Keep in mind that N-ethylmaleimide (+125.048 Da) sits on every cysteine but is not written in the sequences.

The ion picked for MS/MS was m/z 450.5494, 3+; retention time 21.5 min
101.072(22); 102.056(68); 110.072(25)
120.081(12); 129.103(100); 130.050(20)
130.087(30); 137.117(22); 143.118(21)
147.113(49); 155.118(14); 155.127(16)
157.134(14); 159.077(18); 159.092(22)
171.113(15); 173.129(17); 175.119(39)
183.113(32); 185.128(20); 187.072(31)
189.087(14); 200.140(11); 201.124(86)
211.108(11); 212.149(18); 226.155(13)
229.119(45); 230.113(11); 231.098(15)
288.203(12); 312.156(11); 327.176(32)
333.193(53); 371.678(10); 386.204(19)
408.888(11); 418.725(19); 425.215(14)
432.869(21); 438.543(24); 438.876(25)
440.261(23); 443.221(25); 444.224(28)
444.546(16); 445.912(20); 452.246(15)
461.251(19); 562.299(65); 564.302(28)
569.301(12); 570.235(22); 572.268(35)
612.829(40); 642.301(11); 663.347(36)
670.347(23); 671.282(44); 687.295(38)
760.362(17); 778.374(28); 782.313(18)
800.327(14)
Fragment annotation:
* 147.113 = y1
* 333.193 = y2
* 461.251 = y3
* 562.299 = y4
* 663.347 = y5
* 778.374 = y6
* 200.140 = b2
* 386.204 = b4
* 443.221 = b5
* 572.268 = b6
* 687.295 = b7
* 129.103 = y1-H2O
* 130.087 = y1-NH3
* 444.224 = y3-NH3
* 760.362 = y6-H2O
* 183.113 = b2-NH3
* 425.215 = b5-H2O
* 444.546 = precursor-H2O+++
* 101.072 = immonium Q
* 102.056 = immonium E
* 159.092 = immonium W
Putative peptide: KAGEGEDTTQWK (very strong)
PTMs: none; Formula: C57H88N16O22; Monoisotopic mass: 1348.6259 Da; Precursor mass error: +0.3 ppm; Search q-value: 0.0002; Protein match: LD07162p (vig, Q9V426); Organism: Drosophila melanogaster; Measured neutral mass: 1348.626 Da; Order not shown by the fragments: K1-A2, G3-E4

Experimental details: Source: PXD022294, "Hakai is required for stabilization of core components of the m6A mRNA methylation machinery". Species of origin: Drosophila melanogaster. Sample conditions: strain: S2R+; material: cells; silac mix: Hakai knockdown (heavy) vs lacZ control knockdown (light), forward. Protease used: trypsin. The measurements used Q Exactive Plus as the mass spectrometer and HCD for fragmentation.